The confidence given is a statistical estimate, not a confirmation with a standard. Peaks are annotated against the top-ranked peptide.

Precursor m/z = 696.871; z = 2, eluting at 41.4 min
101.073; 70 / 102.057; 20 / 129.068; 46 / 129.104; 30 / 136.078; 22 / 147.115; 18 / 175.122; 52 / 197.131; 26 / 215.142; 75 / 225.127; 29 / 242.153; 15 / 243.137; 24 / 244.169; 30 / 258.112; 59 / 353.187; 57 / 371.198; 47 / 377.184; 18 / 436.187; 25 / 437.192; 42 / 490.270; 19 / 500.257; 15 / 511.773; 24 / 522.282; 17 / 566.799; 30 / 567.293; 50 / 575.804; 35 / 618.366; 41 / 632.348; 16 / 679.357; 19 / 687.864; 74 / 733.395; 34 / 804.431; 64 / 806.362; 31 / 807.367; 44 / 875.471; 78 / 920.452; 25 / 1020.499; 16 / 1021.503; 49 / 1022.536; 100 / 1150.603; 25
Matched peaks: immonium Q = 101.073; a1 = 102.057; y1 = 175.122; a2 = 215.142; b2-H2O = 225.127; internal-LQ = 242.153; b2 = 243.137; internal-AAD = 258.112; b3-H2O = 353.187; b3 = 371.198; y3 = 377.184; y4 = 490.270; b4-H2O = 500.257; y9++ = 511.773; y10-H2O++ = 566.799; y10-NH3++ = 567.293; y10++ = 575.804; y5 = 618.366; y11++ = 632.348; precursor-H2O++ = 687.864; y6 = 733.395; y7 = 804.431; y8 = 875.471; y9 = 1022.536; y10 = 1150.603
Ranking: {"ELQFAADKLSDR": "99%"}
PTMs: none; Molecular formula: C60H97N17O21; Intensity explained: 71%; Bonds covered: 10 of 11; Observed mass: 1391.727 Da; Residues whose order the peaks leave open: S10-D11

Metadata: Experimental condition: material: bacterial cells; medium: meat simulation medium; time: exponential growth phase. The protein sample was treated with trypsin for digestion. Fragmentation was carried out by HCD, with Q Exactive HF-X as the instrument.